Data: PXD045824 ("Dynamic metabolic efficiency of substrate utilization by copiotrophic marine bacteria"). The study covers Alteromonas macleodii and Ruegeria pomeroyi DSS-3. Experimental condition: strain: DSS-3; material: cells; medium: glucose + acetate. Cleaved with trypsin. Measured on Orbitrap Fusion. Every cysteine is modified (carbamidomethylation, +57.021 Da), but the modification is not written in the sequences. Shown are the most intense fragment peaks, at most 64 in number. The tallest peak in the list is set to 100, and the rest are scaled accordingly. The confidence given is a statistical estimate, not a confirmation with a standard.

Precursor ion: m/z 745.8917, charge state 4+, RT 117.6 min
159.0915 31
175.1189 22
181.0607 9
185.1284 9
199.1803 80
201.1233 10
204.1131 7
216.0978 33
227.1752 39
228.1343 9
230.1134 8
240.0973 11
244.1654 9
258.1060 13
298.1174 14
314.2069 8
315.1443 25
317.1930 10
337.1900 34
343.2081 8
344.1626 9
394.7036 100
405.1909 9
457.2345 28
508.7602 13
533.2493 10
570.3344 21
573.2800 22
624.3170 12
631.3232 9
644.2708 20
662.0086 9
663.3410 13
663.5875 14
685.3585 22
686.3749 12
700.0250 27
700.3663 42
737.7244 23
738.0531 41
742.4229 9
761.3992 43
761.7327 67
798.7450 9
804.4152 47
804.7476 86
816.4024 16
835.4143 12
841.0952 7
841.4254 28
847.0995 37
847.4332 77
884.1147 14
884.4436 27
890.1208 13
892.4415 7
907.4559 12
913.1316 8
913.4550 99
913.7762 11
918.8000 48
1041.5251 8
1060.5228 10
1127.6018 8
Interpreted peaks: 175.1189 y1, 317.1930 y3, 337.1900 y6 2+, 394.7036 y7 2+, 508.7602 y9 2+, 573.2800 y10 2+, 624.3170 y17 3+, 662.0086 y18 3+, 700.0250 y19 3+, 737.7244 y20 3+, 761.3992 y21 3+, 804.4152 y22 3+, 847.0995 y23 3+, 918.8000 y25 3+, 227.1752 b2, 314.2069 b3, 199.1803 a2, 738.0531 y20 3+ iso1, 761.7327 y21 3+ iso1, 804.7476 y22 3+ iso1, 847.4332 y23 3+ iso1
Proposed sequence: LLSQQEALNLALAQARDEIDDRAEAAR (confidence 99%)
Calculated mass: 2979.5374 Da
Precursor mass error: +0.1 ppm
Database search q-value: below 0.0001
Precursor neutral mass: 2979.538 Da
Residues the ladder does not order: A11-D17, I19-D20, R22-E24